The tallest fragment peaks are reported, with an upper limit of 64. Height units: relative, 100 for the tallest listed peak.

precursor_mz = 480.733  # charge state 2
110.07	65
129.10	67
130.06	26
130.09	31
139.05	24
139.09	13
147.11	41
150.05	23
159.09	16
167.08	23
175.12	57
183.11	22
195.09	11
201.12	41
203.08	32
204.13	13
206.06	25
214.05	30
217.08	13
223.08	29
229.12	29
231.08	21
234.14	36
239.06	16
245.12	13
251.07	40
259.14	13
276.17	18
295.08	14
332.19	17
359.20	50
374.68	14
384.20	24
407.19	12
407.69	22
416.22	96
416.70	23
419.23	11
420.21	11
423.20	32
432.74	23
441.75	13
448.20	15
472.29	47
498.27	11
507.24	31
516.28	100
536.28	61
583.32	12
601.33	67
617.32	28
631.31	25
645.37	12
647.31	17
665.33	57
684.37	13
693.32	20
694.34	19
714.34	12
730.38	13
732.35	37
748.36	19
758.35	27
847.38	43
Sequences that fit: {"LDDTPSGAGK": "secure"}
Elemental formula: C39H65N11O17 | Explained intensity: 26% | Bonds covered: 8 of 9 | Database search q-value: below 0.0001 | From protein: Chromobox protein homolog 8 (CBX8, Q9HC52) | Protein positions: 231-240 | Residues the ladder does not order: G7-A8
Peak annotations:
110.07	65 n/a
129.10	67 y1-H2O
130.06	26 n/a
130.09	31 y1-NH3
139.05	24 n/a
139.09	13 n/a
147.11	41 y1
150.05	23 n/a
159.09	16 n/a
167.08	23 n/a
175.12	57 n/a
183.11	22 n/a
195.09	11 n/a
201.12	41 a2
203.08	32 n/a
204.13	13 y2
206.06	25 n/a
214.05	30 n/a
217.08	13 n/a
223.08	29 n/a
229.12	29 b2
231.08	21 n/a
234.14	36 n/a
239.06	16 n/a
245.12	13 n/a
251.07	40 n/a
259.14	13 n/a
276.17	18 n/a
295.08	14 n/a
332.19	17 y4
359.20	50 n/a
374.68	14 n/a
384.20	24 n/a
407.19	12 n/a
407.69	22 n/a
416.22	96 n/a
416.70	23 n/a
419.23	11 y5
420.21	11 n/a
423.20	32 n/a
432.74	23 n/a
441.75	13 n/a
448.20	15 n/a
472.29	47 n/a
498.27	11 y6-H2O
507.24	31 n/a
516.28	100 y6
536.28	61 n/a
583.32	12 n/a
601.33	67 n/a
617.32	28 y7
631.31	25 n/a
645.37	12 n/a
647.31	17 n/a
665.33	57 n/a
684.37	13 n/a
693.32	20 n/a
694.34	19 n/a
714.34	12 y8-H2O
730.38	13 n/a
732.35	37 y8
748.36	19 n/a
758.35	27 n/a
847.38	43 y9

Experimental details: Sampled organism(s): Homo sapiens. Recorded for this sample: strain: A549; material: cell lysate immunoprecipitate; extract: anti-FLAG immunoprecipitation. Protease: trypsin. Measured on Orbitrap Exploris 480 (HCD).